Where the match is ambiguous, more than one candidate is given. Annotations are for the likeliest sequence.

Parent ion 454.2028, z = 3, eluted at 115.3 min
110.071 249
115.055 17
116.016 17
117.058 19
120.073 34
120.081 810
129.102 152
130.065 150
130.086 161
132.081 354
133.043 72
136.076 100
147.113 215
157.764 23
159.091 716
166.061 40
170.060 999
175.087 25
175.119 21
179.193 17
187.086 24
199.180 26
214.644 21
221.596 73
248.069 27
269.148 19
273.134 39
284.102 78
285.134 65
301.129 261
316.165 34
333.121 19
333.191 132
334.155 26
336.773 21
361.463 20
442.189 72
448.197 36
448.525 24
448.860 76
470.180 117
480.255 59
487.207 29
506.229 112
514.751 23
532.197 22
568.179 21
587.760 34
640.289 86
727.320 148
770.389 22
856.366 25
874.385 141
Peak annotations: 147.113 (y1), 333.191 (y2), 480.255 (y3), 640.289 (y4), 727.320 (y5), 874.385 (y6), 506.229 (y7^2), 587.760 (y8^2), 487.207 (b3), 129.102 (y1-H2O), 130.086 (y1-NH3), 316.165 (y2-NH3), 856.366 (y6-H2O), 448.197 (prec-H2O^3), 448.525 (prec-NH3^3), 248.069 (SC(cam) internal), 273.134 (YH-CO internal), 285.134 (HF internal), 301.129 (YH internal), 334.155 (FW internal), 532.197 (HFSC(cam) internal), 110.071 (imm. H), 120.081 (imm. F), 133.043 (imm. C(cam)), 136.076 (imm. Y), 159.091 (imm. W)
Sequence: WYHFSC(cam)FWK (very strong)
Intensity explained: 62%
Cleavages seen: 8 of 8
Protein's organism: Homo sapiens

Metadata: organism=Homo sapiens. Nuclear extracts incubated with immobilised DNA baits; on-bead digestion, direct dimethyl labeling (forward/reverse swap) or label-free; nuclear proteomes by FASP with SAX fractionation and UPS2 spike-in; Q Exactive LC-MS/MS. Experimental condition: strain: K562; treatment: none (nuclear proteome); extract: nuclear extract, FASP digest; method: label-free, SAX fractionation; fraction: SAX pH 4. The method of fragmentation was HCD.